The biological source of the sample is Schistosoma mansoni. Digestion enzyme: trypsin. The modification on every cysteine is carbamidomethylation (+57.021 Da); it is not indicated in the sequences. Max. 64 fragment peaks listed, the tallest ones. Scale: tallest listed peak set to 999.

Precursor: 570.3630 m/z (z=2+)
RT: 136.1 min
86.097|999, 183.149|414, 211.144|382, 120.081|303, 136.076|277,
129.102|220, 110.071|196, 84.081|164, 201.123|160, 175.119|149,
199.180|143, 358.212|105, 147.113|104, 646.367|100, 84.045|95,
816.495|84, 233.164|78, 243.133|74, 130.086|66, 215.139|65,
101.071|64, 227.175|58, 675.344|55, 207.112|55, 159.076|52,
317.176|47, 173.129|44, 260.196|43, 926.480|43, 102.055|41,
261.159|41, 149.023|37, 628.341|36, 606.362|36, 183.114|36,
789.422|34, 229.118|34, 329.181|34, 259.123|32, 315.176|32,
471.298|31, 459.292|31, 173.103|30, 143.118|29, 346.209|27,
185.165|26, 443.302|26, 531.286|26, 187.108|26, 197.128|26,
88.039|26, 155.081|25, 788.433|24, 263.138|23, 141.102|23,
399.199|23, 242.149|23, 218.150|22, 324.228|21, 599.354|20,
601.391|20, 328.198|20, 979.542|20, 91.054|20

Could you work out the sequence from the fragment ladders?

Precursor m/z 570.3630 at 2+ works out to 1138.711 Da neutral mass.

y ladder (C-terminus first), start = water + proton (19.018):
y1 147.113: +128.095 = K
y2 218.150: +71.037 = A
y3 346.209: +128.059 = Q
y4 459.292: +113.083 = L/I
y5 606.362: +147.070 = F
y7 816.495: +210.133 = a gap that could be L/I + P
What remains between the final y ion and the whole peptide (MH+)? 323.22 = a gap of unknown composition

b ladder from the N-terminus, baseline proton = 1.007:
b2 211.144: +210.137 = a gap that could be L/I + P
b3 324.228: +113.084 = L/I

From these steps alone: (210.137 Da)L(210.133 Da)FLQAK. Any L could be I.

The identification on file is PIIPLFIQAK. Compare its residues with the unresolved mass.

PI weighs 210.137, for the gap of 210.137.
PL weighs 210.137, for the gap of 210.133.
Its calculated mass is 1138.711 Da, and the precursor gives 1138.711.

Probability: 0.99
Identified fragments: {"86.097": "Imm-L/I", "183.149": "a2", "211.144": "b2", "120.081": "Imm-F", "129.102": "y1-H2O", "84.081": "Imm-K-NH3", "201.123": "y2-NH3", "199.180": "internal II-CO", "358.212": "internal PLF", "147.113": "y1", "84.045": "Imm-Q-NH3", "816.495": "y7", "233.164": "internal LF-CO", "130.086": "y1-NH3", "101.071": "Imm-Q", "227.175": "internal II", "261.159": "internal LF", "606.362": "y5", "329.181": "y3-NH3", "471.298": "internal IPLF", "459.292": "y4", "346.209": "y3", "242.149": "internal IQ", "218.150": "y2", "324.228": "b3", "599.354": "internal PLFIQ", "328.198": "y3-H2O"}